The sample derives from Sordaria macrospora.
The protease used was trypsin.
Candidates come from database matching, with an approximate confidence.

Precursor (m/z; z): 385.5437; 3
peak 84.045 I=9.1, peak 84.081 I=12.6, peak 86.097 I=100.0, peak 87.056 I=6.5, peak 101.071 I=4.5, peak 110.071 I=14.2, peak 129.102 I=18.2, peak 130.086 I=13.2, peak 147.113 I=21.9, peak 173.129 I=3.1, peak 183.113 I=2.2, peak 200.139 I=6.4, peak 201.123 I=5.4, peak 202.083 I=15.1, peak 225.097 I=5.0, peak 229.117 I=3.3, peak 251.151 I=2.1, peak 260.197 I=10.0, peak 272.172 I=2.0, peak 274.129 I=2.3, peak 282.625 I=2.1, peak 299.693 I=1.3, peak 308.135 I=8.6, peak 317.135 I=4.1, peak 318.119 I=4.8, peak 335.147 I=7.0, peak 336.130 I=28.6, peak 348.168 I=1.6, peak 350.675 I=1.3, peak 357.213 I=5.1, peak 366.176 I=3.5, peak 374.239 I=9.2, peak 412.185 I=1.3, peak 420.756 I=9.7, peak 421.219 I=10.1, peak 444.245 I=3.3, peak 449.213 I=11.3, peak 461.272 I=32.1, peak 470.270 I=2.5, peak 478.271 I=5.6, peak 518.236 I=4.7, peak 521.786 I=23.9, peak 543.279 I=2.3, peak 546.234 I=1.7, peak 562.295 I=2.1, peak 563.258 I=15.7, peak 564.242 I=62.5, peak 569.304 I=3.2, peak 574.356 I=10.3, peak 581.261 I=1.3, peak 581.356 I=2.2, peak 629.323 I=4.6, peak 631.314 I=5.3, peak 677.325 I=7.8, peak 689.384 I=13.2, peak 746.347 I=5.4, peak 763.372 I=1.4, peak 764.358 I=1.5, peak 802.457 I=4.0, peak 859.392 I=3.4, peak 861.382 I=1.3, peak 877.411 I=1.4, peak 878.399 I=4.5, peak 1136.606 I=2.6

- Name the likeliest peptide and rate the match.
  QSHLDLSNIK
Reliability: 0.99

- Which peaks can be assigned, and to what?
  imm. Q-NH3 at 84.045, imm. K-NH3 at 84.081, imm. L/I at 86.097, imm. N at 87.056, a1 at 101.071, imm. H at 110.071, y1-H2O at 129.102, y1-NH3 at 130.086, y1 at 147.113, internal LS-CO at 173.129, internal LS-H2O at 183.113, internal LS at 201.123, internal SN at 202.083, internal SH at 225.097, internal LD at 229.117, internal HL at 251.151, y2 at 260.197, b5-NH3²⁺ at 282.625, b3-H2O at 335.147, b3-NH3 at 336.130, y3-NH3 at 357.213, internal HLD at 366.176, y3 at 374.239, y4-NH3 at 444.245, b4-NH3 at 449.213, y4 at 461.272, y8²⁺ at 470.270, b5-H2O at 563.258, b5-NH3 at 564.242, y5 at 574.356, b6-NH3 at 677.325, y6 at 689.384, b7-H2O at 763.372, b7-NH3 at 764.358, b8-H2O at 877.411, b8-NH3 at 878.399

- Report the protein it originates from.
  Uncharacterized protein (SMACR_00137, A0A8S8ZMI0), residues 167 to 176.